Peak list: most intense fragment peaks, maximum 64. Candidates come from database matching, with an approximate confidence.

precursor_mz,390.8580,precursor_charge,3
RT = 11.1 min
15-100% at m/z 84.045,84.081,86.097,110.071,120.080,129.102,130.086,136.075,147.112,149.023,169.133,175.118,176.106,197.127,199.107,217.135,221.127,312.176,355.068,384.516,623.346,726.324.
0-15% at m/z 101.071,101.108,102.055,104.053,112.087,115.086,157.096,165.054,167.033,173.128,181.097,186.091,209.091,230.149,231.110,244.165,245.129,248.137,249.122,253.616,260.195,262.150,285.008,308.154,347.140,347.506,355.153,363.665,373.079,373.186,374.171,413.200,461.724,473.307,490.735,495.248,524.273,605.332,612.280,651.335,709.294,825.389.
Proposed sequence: FTPVNGQDHR (prob. 99%)
Modified residues: none
Precursor error: -4.8 ppm
Explained intensity: 33%
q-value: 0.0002
Source protein: Putative 2,5-diketo-D-gluconic acid reductase (NITMOv2_2022, A0A0K2GC65)
Location: 77-86
Precursor neutral mass: 1169.552 Da
Residues the ladder does not order: F1-T2, G6-D8
Labelled peaks: 84.05 -> immonium Q-NH3 | 101.07 -> immonium Q | 110.07 -> immonium H | 112.09 -> immonium R-NH3 | 120.08 -> immonium F | 175.12 -> y1+ | 221.13 -> a2+ | 231.11 -> b2-H2O+ | 249.12 -> b2+ | 308.15 -> y8+++ | 312.18 -> y2+ | 355.15 -> y6-NH3++ | 363.67 -> y6++ | 413.20 -> y7++ | 461.72 -> y8++ | 612.28 -> y5+ | 709.29 -> y6-NH3+ | 726.32 -> y6+ | 825.39 -> y7+

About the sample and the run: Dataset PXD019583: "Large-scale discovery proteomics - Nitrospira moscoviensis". The sample originates from Nitrospira moscoviensis. Enzymatic digestion was performed using trypsin. The mass spectrometer used for acquisition was Q Exactive.